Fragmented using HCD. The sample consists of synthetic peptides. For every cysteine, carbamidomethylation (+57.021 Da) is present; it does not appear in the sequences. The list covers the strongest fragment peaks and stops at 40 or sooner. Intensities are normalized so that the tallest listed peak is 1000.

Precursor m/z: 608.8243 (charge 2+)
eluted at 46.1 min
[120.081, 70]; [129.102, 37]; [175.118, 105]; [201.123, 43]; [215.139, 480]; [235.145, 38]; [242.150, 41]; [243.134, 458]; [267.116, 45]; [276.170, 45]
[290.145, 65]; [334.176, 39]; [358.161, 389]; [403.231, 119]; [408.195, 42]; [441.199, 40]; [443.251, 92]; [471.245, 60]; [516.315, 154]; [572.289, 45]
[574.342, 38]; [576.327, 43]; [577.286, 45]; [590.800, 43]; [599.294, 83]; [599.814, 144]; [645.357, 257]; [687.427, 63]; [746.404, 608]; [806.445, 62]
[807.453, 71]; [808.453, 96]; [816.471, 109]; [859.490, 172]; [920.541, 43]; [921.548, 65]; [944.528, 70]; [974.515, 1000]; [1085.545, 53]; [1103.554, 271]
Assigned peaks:
175.12  y1 +R
290.15  y2 +D
403.23  y3 +L
516.32  y4 +I
645.36  y5 +E
746.40  y6 +T
859.49  y7 +L
974.52  y8 +D
1103.55  y9 +E
243.13  b2 +IE
358.16  b3 +D
471.25  b4 +L
572.29  b5 +T
1085.55  y9-18
215.14  a2
443.25  a4
599.81  p-18^2
Best hit: IEDLTEILDR
P(correct): 99%
Modifications: none; Precursor mass error: -0.5 ppm; Explained intensity: 78%; Bonds covered: 9 of 9; Precursor neutral mass: 1215.634 Da